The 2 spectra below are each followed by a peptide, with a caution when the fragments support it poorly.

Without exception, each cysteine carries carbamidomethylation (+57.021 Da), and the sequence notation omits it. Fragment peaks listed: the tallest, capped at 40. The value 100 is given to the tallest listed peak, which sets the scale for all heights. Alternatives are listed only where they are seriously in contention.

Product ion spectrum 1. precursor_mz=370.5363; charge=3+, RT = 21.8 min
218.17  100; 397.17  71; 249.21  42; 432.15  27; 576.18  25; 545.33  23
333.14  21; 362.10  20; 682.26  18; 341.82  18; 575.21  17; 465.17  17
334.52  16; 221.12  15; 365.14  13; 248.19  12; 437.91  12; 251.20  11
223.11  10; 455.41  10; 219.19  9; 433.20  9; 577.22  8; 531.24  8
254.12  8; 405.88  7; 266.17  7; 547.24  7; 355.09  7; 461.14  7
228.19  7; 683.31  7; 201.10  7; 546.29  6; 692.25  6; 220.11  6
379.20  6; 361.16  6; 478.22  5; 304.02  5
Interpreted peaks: y2 = 218.17, y3 = 333.14, y4 = 432.15, y5 = 545.33, y6 = 682.26, y6^2 = 341.82, y7^2 = 405.88, y8^2 = 455.41, b5-H2O = 547.24, b8-H2O^2 = 437.91, y7-H2O^2 or y7-NH3^2 = 397.17, y4 M+1 = 433.20, y5 M+1 = 546.29, y6 M+1 = 683.31
Match: EAVQHIVDAK - 99%
Monoisotopic mass: 1108.5877 Da
Share of listed intensity explained: 53%
Cleavages seen: 7 of 9
Protein: Uncharacterized ABC transporter extracellular-binding protein YurO (yurO, O32156)

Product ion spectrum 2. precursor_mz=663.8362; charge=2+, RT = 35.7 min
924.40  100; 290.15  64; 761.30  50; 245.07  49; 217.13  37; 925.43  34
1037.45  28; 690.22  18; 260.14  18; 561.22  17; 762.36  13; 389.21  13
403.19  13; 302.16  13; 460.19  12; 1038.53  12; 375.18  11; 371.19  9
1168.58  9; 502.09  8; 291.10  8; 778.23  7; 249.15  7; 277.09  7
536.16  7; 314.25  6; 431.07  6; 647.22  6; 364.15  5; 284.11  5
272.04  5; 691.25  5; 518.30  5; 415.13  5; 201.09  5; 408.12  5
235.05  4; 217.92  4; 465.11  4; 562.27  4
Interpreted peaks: y2 = 260.14, y3 = 389.21, y4 = 460.19, y5 = 561.22, y6 = 690.22, y7 = 761.30, y8 = 924.40, y9 = 1037.45, y10 = 1168.58, b3 = 290.15, b4 = 403.19, y3-H2O = 371.19, b3-H2O = 272.04, a4 = 375.18, y5 M+1 = 562.27, y6 M+1 = 691.25, y7 M+1 = 762.36, y8 M+1 = 925.43, y9 M+1 = 1038.53
Match: SAMIYAETAEIK - 50% / SAMIYAETAELK - 50%

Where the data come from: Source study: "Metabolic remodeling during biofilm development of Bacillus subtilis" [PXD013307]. The sample originates from Bacillus subtilis subsp. subtilis NCIB 3610 = ATCC 6051 = DSM 10. Sample details: strain: NCIB 3610; material: pellicle biofilm cells; time: 28 h. Digestion: trypsin. Fragmentation technique: HCD. The fragment scans are low resolution (about ±0.5 m/z).